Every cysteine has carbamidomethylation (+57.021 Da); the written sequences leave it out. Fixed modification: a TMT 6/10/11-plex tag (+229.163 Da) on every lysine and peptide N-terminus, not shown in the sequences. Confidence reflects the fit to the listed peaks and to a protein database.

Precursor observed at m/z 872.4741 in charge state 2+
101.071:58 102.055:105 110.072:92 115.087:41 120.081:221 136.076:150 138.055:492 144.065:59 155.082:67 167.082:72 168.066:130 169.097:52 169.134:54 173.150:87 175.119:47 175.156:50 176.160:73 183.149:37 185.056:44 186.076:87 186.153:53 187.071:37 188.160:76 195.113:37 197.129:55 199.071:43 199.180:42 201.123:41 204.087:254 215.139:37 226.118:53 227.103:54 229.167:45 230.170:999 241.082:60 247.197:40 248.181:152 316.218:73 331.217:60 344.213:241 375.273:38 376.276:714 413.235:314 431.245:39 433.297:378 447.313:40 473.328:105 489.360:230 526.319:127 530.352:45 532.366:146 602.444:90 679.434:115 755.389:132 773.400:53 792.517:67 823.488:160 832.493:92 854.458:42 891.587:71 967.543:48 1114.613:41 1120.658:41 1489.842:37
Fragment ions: 376.276 y1 +K | 433.297 y2 +G | 532.366 y3 +V | 679.434 y4 +F | 792.517 y5 +L | 891.587 y6 +V | 1120.658 y9 +GGD | 344.213 b1 +N | 413.235 b2-H3PO4 | 526.319 b3-H3PO4 | 755.389 b6-H3PO4 | 854.458 b7-H3PO4 | 967.543 b8-H3PO4 | 1114.613 b9-H3PO4 | 316.218 a1 | 823.488 prec-H3PO4++ | 120.081 immonium F | 230.170 intact tag
Candidate: NS[+79.9663]LGGDVLFVGK
ID confidence: high, 99%
Error: -2.1 ppm; Matched intensity: 51%; Backbone bonds with an ion: 8 of 11; Source protein: 5'-3' exoribonuclease 2 (XRN2, Q9H0D6); Position in protein: 677-688; Organism: Homo sapiens; Neutral mass: 1742.934 Da; Order not shown by the fragments: S2-L3, G4-D6

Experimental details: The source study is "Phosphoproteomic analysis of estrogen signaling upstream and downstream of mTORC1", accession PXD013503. Taxon: Homo sapiens. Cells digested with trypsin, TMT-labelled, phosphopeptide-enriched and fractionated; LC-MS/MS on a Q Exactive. The mass spectrometer used for acquisition was Q Exactive.